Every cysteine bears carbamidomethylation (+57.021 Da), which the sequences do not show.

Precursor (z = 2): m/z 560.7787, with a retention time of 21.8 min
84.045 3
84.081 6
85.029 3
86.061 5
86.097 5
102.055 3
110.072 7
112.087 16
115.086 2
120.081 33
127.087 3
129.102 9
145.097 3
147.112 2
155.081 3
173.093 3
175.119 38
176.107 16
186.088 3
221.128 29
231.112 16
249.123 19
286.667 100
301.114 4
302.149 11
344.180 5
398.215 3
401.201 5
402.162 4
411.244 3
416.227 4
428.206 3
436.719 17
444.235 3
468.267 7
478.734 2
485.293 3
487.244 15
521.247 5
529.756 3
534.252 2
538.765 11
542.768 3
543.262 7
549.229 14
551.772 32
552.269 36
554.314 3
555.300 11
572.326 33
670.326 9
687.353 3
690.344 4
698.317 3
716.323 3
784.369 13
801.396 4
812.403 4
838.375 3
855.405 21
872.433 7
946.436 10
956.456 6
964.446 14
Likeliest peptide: FTANDSGPRR [99%]
Modified residues: none
Matched intensity: 81%
Bond coverage: 7 of 9
Observed mass: 1119.543 Da
Residues the ladder does not order: G7-R9
Annotated peaks: 175.12 [y1] | 485.29 [y4] | 572.33 [y5] | 286.67 [y5(2+)] | 687.35 [y6] | 344.18 [y6(2+)] | 801.40 [y7] | 401.20 [y7(2+)] | 872.43 [y8] | 436.72 [y8(2+)] | 487.24 [y9(2+)] | 249.12 [b2] | 549.23 [b5] | 946.44 [b9] | 411.24 [y3-NH3] | 468.27 [y4-NH3] | 554.31 [y5-H2O] | 555.30 [y5-NH3] | 670.33 [y6-NH3] | 784.37 [y7-NH3] | 855.41 [y8-NH3] | 428.21 [y8-NH3(2+)] | 956.46 [y9-NH3] | 478.73 [y9-NH3(2+)] | 231.11 [b2-H2O] | 302.15 [b3-H2O] | 221.13 [a2] | 551.77 [precursor-H2O(2+)] | 552.27 [precursor-NH3(2+)] | 127.09 [internal GP-CO] | 145.10 [internal TA-CO] | 155.08 [internal GP] | 173.09 [internal TA] | 186.09 [internal AN] | 301.11 [internal AND] | 398.22 [internal SGPR] | 402.16 [internal TAND] | 112.09 [R-NH3 immonium] | 120.08 [F immonium]

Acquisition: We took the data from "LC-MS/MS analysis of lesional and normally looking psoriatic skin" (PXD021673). Sampled organism(s): Homo sapiens. The sample: material: healthy skin; clinical group: healthy volunteer. Enzyme used for proteolysis: trypsin. For these measurements the instrument was Q Exactive and fragmentation was done by HCD.